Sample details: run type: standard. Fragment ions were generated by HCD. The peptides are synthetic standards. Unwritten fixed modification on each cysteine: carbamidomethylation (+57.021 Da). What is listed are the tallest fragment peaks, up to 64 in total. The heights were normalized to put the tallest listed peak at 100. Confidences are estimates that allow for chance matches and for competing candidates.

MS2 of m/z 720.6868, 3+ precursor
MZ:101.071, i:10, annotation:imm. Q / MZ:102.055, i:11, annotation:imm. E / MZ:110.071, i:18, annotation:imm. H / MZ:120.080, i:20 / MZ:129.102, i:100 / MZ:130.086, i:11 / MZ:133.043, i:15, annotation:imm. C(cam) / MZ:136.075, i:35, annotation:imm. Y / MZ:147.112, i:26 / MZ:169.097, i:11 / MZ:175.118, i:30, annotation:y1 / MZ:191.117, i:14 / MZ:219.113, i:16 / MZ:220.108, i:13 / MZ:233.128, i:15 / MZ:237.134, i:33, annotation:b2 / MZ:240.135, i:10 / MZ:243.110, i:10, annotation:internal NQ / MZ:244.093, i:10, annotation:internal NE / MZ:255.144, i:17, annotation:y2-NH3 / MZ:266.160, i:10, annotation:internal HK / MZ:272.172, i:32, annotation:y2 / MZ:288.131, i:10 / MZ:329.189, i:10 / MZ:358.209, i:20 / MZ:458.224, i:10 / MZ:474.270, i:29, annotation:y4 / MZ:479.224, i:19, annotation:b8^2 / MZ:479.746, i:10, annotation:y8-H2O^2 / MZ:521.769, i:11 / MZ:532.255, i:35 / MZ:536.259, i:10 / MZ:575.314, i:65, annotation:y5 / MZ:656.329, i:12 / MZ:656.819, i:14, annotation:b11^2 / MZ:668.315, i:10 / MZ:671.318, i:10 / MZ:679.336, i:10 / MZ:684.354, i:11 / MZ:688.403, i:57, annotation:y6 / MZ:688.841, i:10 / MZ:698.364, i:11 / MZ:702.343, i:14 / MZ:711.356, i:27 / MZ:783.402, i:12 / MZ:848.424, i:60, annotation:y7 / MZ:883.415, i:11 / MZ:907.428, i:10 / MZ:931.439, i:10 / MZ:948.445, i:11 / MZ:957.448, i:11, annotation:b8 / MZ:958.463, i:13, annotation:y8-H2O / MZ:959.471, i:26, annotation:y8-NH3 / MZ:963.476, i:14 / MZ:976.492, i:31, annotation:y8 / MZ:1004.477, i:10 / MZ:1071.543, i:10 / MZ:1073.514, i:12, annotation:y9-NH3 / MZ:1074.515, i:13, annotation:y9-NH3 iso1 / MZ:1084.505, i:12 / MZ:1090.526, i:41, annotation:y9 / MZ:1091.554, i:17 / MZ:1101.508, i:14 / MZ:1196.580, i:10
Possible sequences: {"VHKEGYNELNQCLTTTPR": "99%"}
Share of listed intensity explained: 51%; Neutral mass: 2159.039 Da; Order not fixed by the main ion series: V1-H2, K3-E8